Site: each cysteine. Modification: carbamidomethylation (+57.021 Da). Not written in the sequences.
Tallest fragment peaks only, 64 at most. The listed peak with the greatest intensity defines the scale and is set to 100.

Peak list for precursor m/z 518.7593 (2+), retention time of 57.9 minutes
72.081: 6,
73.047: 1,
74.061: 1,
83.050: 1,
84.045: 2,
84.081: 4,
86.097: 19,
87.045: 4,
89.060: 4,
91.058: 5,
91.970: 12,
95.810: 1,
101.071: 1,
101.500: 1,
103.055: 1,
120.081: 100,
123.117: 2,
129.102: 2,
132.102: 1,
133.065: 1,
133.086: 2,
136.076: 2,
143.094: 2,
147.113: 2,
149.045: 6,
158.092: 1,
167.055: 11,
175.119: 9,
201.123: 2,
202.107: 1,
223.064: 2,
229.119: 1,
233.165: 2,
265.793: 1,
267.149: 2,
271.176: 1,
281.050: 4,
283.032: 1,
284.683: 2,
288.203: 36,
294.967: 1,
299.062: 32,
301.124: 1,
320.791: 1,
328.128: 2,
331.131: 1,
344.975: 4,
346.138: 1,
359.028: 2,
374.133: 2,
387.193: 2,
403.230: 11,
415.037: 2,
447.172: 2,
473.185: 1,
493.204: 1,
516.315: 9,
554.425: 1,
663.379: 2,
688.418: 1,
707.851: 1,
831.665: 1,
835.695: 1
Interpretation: (pyro)-QDFFIDLR
Est. probability: 98%
Modifications: cyclisation to pyroglutamate on the N-terminus | Calculated monoisotopic mass: 1035.5025 Da | Precursor error: +1.4 ppm | Order not fixed by the main ion series: Q1-F3
Fragment ions: imm. F at 120.08, y2+ at 288.20, imm. L/I at 86.10, y3+ at 403.23, y4+ at 516.32, y1+ at 175.12, internal ID-CO at 201.12, b3+ at 374.13, y5+ at 663.38, a1+ at 84.05, y1-NH3+ at 158.09, y2-NH3+ at 271.18, internal ID at 229.12, imm. Q at 101.07, a3+ at 346.14

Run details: Digestion was done with trypsin. Acquired on Q Exactive with HCD.